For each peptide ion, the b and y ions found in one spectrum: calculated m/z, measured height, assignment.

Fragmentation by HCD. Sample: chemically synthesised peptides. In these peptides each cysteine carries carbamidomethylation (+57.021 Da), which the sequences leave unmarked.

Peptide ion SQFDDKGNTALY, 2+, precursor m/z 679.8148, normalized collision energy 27
<peaks>
182.0812:410 "y(1)"
216.0979:999 "b(2)"
295.1652:539 "y(2)"
363.1663:90 "b(3)"
366.2024:10 "y(3)"
446.6934:30 "b(8)(2+)"
478.1932:40 "b(4)"
497.2173:270 "b(9)(2+)"
532.7358:130 "b(10)(2+)"
589.2778:20 "b(11)(2+)"
593.2202:50 "b(5)"
721.3151:30 "b(6)"
766.4094:10 "y(7)"
778.3366:60 "b(7)"
881.4363:30 "y(8)"
892.3795:50 "b(8)"
993.4272:50 "b(9)"
996.4633:60 "y(9)"
1064.4644:270 "b(10)"
1143.5317:200 "y(10)"
1177.5483:50 "b(11)"
</peaks>

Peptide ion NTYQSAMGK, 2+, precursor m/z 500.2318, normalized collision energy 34
<peaks>
147.1128:210 "y(1)"
204.1343:709 "y(2)"
216.0979:539 "b(2)"
335.1747:579 "y(3)"
379.1612:140 "b(3)"
392.6866:50 "y(7)(2+)"
406.2119:290 "y(4)"
493.2439:999 "y(5)"
621.3025:669 "y(6)"
784.3658:969 "y(7)"
885.4135:110 "y(8)"
</peaks>

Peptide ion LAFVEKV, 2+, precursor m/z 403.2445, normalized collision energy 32
<peaks>
118.0863:230 "y(1)"
185.1284:689 "b(2)"
246.1812:999 "y(2)"
311.1840:70 "y(5)(2+)"
332.1969:70 "b(3)"
375.2238:679 "y(3)"
474.2922:430 "y(4)"
621.3607:599 "y(5)"
692.3978:410 "y(6)"
</peaks>

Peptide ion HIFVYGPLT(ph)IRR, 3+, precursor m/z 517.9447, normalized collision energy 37
<peaks>
166.1137:50 "y(2)(2+)"
175.1190:519 "y(1)"
222.6557:240 "y(3)(2+)"
251.1503:999 "b(2)"
331.2201:40 "y(2)"
359.1896:30 "b(6)(2+)"
398.2187:100 "b(3)"
444.3041:80 "y(3)"
497.2871:250 "b(4)"
660.3504:250 "b(5)"
717.3719:170 "b(6)"
</peaks>

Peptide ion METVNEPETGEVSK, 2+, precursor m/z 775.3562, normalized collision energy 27
<peaks>
147.1128:20 "y(1)"
234.1448:90 "y(2)"
261.0904:250 "b(2)"
333.2133:50 "y(3)"
362.1380:240 "b(3)"
423.7138:30 "y(8)(2+)"
461.2065:50 "b(4)"
462.2558:10 "y(4)"
519.2773:60 "y(5)"
545.2566:20 "y(10)(2+)"
575.2494:30 "b(5)"
620.3250:90 "y(6)"
645.3146:40 "y(12)(2+)"
704.2920:110 "b(6)"
709.8359:10 "y(13)(2+)"
749.3676:30 "y(7)"
846.4203:999 "y(8)"
975.4630:190 "y(9)"
1089.5059:639 "y(10)"
1188.5742:150 "y(11)"
1289.6219:190 "y(12)"
1418.6646:20 "y(13)"
</peaks>

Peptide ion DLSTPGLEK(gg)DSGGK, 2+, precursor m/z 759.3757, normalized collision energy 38
<peaks>
147.1128:80 "y(1)"
204.1343:100 "y(2)"
229.1183:679 "b(2)"
261.1557:140 "y(3)"
316.1503:150 "b(3)"
348.1878:490 "y(4)"
417.1980:20 "b(4)"
463.2147:280 "y(5)"
474.2433:20 "y(8)(2+)"
502.7540:20 "y(9)(2+)"
551.2804:699 "y(10)(2+)"
601.8042:40 "y(11)(2+)"
705.3526:420 "y(6)"
834.3952:280 "y(7)"
947.4792:200 "y(8)"
1004.5007:460 "y(9)"
1101.5535:999 "y(10)"
1202.6012:40 "y(11)"
1289.6332:50 "y(12)"
</peaks>

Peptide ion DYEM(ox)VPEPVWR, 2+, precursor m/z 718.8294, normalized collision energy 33
<peaks>
175.1190:70 "y(1)"
279.0975:130 "b(2)"
361.1983:50 "y(2)"
392.2110:30 "y(6)(2+)"
408.1401:230 "b(3)"
555.1755:150 "b(4)"
557.3195:300 "y(4)"
686.3621:30 "y(5)"
783.4148:999 "y(6)"
882.4832:130 "y(7)"
1029.5186:40 "y(8)"
1158.5612:10 "y(9)"
</peaks>

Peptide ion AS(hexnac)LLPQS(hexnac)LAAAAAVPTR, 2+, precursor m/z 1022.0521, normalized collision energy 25
<peaks>
373.2194:999 "y(3)"
472.2878:190 "y(4)"
475.2399:30 "b(3)"
543.3250:110 "y(5)"
588.3239:60 "b(4)"
614.3621:150 "y(6)"
685.3992:150 "y(7)"
728.3937:230 "y(13)(2+)"
756.4363:220 "y(8)"
784.9358:20 "y(14)(2+)"
827.4734:390 "y(9)"
940.5574:180 "y(10)"
1230.6688:30 "y(11)"
1455.7802:689 "y(13)"
1568.8643:30 "y(14)"
</peaks>

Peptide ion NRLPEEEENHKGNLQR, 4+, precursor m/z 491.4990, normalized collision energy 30
<peaks>
175.1190:250 "y(1)"
241.1477:70 "b(4)(2+)"
271.1513:300 "b(2)"
303.1775:190 "y(2)"
305.6690:50 "b(5)(2+)"
384.2354:999 "b(3)"
416.2616:150 "y(3)"
483.7650:190 "y(8)(2+)"
527.2535:130 "y(13)(3+)"
530.3045:70 "y(4)"
548.2863:120 "y(9)(2+)"
587.3260:270 "y(5)"
610.3307:400 "b(5)"
612.8076:290 "y(10)(2+)"
616.9819:400 "y(15)(3+)"
677.3289:470 "y(11)(2+)"
739.3734:130 "b(6)"
741.8502:170 "y(12)(2+)"
790.3766:130 "y(13)(2+)"
</peaks>

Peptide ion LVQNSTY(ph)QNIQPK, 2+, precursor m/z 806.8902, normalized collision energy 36
<peaks>
147.1128:130 "y(1)"
213.1598:210 "b(2)"
244.1656:999 "y(2)"
341.2183:120 "b(3)"
372.2242:200 "y(3)"
455.2613:40 "b(4)"
485.3082:90 "y(4)"
536.2472:10 "y(8)(2+)"
599.3511:160 "y(5)"
727.4097:160 "y(6)"
970.4394:160 "y(7)"
1071.4871:160 "y(8)"
1158.5190:190 "y(9)"
1272.5620:140 "y(10)"
</peaks>

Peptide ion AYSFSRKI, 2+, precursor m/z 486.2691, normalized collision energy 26
<peaks>
132.1019:40 "y(1)"
235.1077:270 "b(2)"
260.1969:40 "y(2)"
322.1397:60 "b(3)"
369.2189:320 "y(6)(2+)"
450.7505:210 "y(7)(2+)"
503.3300:140 "y(4)"
650.3984:180 "y(5)"
737.4304:999 "y(6)"
840.4363:30 "b(7)"
900.4938:30 "y(7)"
</peaks>